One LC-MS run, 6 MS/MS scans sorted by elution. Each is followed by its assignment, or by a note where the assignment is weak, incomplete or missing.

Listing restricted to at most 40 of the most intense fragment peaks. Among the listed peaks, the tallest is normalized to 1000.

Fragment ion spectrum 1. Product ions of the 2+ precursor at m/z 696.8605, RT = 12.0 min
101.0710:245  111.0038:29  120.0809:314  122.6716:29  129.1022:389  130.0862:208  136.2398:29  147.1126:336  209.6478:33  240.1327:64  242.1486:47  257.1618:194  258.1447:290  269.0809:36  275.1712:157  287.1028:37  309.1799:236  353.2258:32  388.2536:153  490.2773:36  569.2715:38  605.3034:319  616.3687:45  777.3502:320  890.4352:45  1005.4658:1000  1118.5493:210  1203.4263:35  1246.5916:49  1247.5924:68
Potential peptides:
* RSFVDGDLDIQK	high
PTMs: none | Neutral mass: 1391.706 Da
Peak assignments: Imm-Q = 101.0710 | Imm-F = 120.0809 | y1-H2O = 129.1022 | y1-NH3 = 130.0862 | y1 = 147.1126 | int(IQ) = 242.1486 | y2-H2O = 257.1618 | y2-NH3 = 258.1447 | y2 = 275.1712 | y3 = 388.2536 | b4 = 490.2773 | b5 = 605.3034 | y5 = 616.3687 | b7 = 777.3502 | b8 = 890.4352 | b9 = 1005.4658 | b10 = 1118.5493 | b11 = 1246.5916 | b11+i = 1247.5924

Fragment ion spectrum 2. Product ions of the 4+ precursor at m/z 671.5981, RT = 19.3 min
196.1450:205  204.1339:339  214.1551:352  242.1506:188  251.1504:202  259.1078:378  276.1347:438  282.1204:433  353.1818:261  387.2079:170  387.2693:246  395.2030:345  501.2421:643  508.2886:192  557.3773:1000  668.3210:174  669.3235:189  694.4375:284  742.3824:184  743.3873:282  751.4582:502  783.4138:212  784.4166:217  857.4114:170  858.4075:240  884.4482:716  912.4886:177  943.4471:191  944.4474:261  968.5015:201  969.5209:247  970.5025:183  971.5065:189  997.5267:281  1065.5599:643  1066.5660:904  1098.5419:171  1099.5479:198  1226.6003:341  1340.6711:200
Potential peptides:
* VGDKVEAGQIIADGPSM(cam)DRGELALGK	very low
* VGDKVEAGQIIADGPSMDRGE(cam)LALGK	very low
* VGDKVEAGQIIADGPSMD(cam)RGELALGK	very low
The peaks do not settle the modification site.
Neutral mass: 2682.363 Da
Peak assignments (top candidate): y2 = 204.1339 | b9 = 884.4482 | b10 = 997.5267

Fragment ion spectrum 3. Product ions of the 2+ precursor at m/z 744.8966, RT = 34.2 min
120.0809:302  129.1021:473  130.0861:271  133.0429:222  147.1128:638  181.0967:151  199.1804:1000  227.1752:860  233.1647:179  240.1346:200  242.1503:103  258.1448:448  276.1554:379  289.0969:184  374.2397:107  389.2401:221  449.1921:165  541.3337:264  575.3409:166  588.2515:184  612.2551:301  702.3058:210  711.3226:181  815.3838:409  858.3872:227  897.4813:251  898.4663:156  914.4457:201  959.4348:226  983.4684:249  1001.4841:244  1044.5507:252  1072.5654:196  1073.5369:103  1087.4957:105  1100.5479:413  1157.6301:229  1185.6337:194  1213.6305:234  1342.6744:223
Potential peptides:
* RM(cam)QDNLVSVIEK	very low
* (cam)-RMQDNLVSVIEK	very low
* RMQD(cam)NLVSVIEK	very low
The peaks do not settle the modification site.
Neutral mass: 1487.779 Da
Peak assignments (top candidate): y1-H2O = 129.1021 | y1-NH3 = 130.0861 | y1 = 147.1128 | y2-H2O = 258.1448 | y2 = 276.1554 | y3 = 389.2401 | y5 = 575.3409 | b4 = 588.2515 | b5 = 702.3058 | b6 = 815.3838 | b7 = 914.4457 | b8-H2O = 983.4684 | b8 = 1001.4841 | a9 = 1072.5654 | b9 = 1100.5479 | a10 = 1185.6337 | b10 = 1213.6305 | b11 = 1342.6744

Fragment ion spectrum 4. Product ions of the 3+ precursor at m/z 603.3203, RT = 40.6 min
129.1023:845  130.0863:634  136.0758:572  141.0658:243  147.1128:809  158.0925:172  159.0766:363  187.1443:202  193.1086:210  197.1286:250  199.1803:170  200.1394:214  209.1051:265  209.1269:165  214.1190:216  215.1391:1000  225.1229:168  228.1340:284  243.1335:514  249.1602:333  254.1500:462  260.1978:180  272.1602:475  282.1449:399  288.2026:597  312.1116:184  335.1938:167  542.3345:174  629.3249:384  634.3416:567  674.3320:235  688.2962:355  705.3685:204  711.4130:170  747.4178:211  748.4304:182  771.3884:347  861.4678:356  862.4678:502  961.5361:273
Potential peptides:
* ELAH(cam)TINFNHNLSLK	very low
Neutral mass: 1806.939 Da
Peak assignments: y1-H2O = 129.1023 | y1-NH3 = 130.0863 | y1 = 147.1128 | a2 = 215.1391 | b2-H2O = 225.1229 | b2 = 243.1335 | y2 = 260.1978 | y6 = 711.4130

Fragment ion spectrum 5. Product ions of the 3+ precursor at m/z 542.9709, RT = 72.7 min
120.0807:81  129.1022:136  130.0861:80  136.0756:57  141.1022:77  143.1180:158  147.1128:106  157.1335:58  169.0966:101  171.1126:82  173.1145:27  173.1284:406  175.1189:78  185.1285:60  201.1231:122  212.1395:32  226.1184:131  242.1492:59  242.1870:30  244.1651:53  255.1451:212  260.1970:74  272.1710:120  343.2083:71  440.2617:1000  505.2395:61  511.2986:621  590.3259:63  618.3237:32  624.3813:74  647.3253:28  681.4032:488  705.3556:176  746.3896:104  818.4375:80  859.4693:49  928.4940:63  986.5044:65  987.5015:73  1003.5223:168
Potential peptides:
* (cam)-SLGKFDLQGIAPAPR	very low
* SLGK(cam)FDLQGIAPAPR	very low
* SLGKFD(cam)LQGIAPAPR	very low
The peaks do not settle the modification site.
Neutral mass: 1625.891 Da
Peak assignments (top candidate): Imm-F = 120.0807 | int(AP-CO) = 141.1022 | int(LG-CO) = 143.1180 | int(IA-CO) = 157.1335 | int(AP) = 169.0966 | int(LG) = 171.1126 | y1 = 175.1189 | int(IA) = 185.1285 | int(LQ) = 242.1492 | y2-NH3 = 255.1451 | y2 = 272.1710 | y3 = 343.2083 | y4 = 440.2617 | y5 = 511.2986 | b5 = 590.3259 | y6 = 624.3813 | y7 = 681.4032 | b6 = 705.3556 | b7 = 818.4375 | b8-H2O = 928.4940 | b9 = 1003.5223

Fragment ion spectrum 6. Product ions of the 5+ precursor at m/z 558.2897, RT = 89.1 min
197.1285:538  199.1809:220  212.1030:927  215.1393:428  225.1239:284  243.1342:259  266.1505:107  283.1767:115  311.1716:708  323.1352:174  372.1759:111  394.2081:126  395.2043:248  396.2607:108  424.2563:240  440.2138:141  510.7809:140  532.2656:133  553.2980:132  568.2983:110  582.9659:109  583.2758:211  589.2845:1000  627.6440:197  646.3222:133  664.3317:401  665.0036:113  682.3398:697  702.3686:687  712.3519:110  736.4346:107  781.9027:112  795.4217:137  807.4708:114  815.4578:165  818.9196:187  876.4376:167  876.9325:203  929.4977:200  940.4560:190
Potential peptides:
* ELEPNVILGAN(deam)GIDRHENIIGHGYR	high
PTMs: deamidation on N11 | Neutral mass: 2786.412 Da
Peak assignments: int(PN) = 212.1030 | a2 = 215.1393 | b2-H2O = 225.1239 | b2 = 243.1342 | int(PNV) = 311.1716 | b3 = 372.1759 | y3 = 395.2043 | int(PNVI) = 424.2563 | int(EPNV) = 440.2138 | y4 = 532.2656 | b5 = 583.2758 | y5 = 589.2845 | b6-H2O = 664.3317 | y18^3 = 665.0036 | b6 = 682.3398 | y6 = 702.3686 | y13-NH3^2 = 781.9027 | b7 = 795.4217 | y7 = 815.4578 | y14^2 = 818.9196 | y15^2 = 876.4376 | y15^2+i = 876.9325 | y8 = 929.4977 | y17^2 = 940.4560

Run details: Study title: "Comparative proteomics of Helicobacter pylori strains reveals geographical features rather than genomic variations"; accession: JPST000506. Bacterial cell lysates digested with trypsin, with phosphopeptide analysis; LC-MS/MS on Q Exactive and TripleTOF 5600 instruments. The sample: organism: Helicobacter pylori. Protease for the digest: trypsin.